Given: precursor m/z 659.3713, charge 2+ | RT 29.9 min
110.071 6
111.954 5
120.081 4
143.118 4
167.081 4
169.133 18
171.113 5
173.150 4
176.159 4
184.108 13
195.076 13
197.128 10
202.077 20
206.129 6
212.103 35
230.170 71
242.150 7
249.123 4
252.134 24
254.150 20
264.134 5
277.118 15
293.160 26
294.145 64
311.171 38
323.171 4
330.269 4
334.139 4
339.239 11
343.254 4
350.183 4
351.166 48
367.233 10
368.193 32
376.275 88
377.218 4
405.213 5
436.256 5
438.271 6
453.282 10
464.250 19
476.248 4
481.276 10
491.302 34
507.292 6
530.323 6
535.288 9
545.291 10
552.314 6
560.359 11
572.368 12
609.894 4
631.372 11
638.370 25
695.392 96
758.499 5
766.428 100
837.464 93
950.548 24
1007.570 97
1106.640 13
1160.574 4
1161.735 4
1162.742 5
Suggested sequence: NPVGLAAGFDK(tmt)
Est. probability: 0.99
Modified residues: a TMT 6/10/11-plex tag on K11 | Elemental formula: C57[13C]4H97N14[15N]O17
Annotation: y5 (766.43) | y8 (1007.57) | y4 (695.39) | y6 (837.46) | y1 (376.28) | cleaved tag (230.17) | b3-NH3 (294.15) | b4-NH3 (351.17) | b3 (311.17) | b2 (212.10) | y2 (491.30) | b4 (368.19) | b3-H2O (293.16) | y3 (638.37) | y7 (950.55) | int(PVG) (254.15) | b5-NH3 (464.25) | int(PV-CO) (169.13) | b2-NH3 (195.08) | y9 (1106.64) | a2 (184.11) | int(PV) (197.13) | b5 (481.28) | int(PVGL) (367.23) | a5 (453.28) | b6-NH3 (535.29) | int(GLA) (242.15) | b6 (552.31) | int(PVGLA) (438.27) | int(GL) (171.11) | b4-H2O (350.18) | int(GL-CO) (143.12) | imm. F (120.08)

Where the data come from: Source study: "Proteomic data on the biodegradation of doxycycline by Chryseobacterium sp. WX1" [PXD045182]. The material is from Chryseobacterium sp. P567. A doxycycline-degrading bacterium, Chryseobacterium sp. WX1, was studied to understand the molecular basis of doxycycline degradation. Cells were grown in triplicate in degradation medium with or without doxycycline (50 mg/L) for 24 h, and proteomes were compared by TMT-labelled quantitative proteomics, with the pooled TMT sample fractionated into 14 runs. The sample: strain: WX1; material: cells; time: 24 h; medium: doxycycline degradation medium. For digestion, trypsin was used. Fragmentation: HCD; instrument: Orbitrap Exploris 480.